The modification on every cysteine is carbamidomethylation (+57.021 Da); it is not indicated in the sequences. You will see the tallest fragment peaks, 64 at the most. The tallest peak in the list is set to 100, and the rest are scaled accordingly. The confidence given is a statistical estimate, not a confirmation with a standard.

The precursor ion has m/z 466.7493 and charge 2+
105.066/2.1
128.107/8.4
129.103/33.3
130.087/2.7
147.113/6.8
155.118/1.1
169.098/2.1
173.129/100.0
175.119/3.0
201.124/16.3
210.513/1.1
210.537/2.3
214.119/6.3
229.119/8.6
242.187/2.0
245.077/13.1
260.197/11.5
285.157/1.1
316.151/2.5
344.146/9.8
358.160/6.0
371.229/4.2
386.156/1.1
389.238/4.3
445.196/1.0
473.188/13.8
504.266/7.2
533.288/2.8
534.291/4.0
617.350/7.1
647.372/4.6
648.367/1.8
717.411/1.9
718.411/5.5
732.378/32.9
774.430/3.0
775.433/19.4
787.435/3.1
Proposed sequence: SIDIDELK
Confidence: 99%
Modifications: none | Elemental formula: C40H69N9O16 | Precursor mass error: -2.3 ppm | Backbone bonds with an ion: 6 of 7 | Protein: Aminotransferase, alanine--glyoxylate transaminase (CD630_25320, Q182L9) | Observed mass: 931.484 Da | Residues the ladder does not order: S1-I2
Identified fragments: 173.13 [a2], 129.10 [y1-H2O], 732.38 [y6], 201.12 [b2], 473.19 [int. DIDE], 245.08 [int. DE], 260.20 [y2], 344.15 [int. DID], 229.12 [int. ID], 504.27 [y4], 617.35 [y5], 147.11 [y1], 358.16 [int. IDE], 389.24 [y3], 371.23 [y3-H2O], 130.09 [y1-NH3], 316.15 [b3], 242.19 [y2-H2O]

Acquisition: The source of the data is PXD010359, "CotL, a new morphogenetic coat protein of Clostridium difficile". Derived from Clostridioides difficile 630. Recorded for this sample: strain: 630; material: spores; extract: total spore proteins, urea 8 M. Enzyme: trypsin. Acquisition details: instrument Q Exactive HF, fragmentation HCD.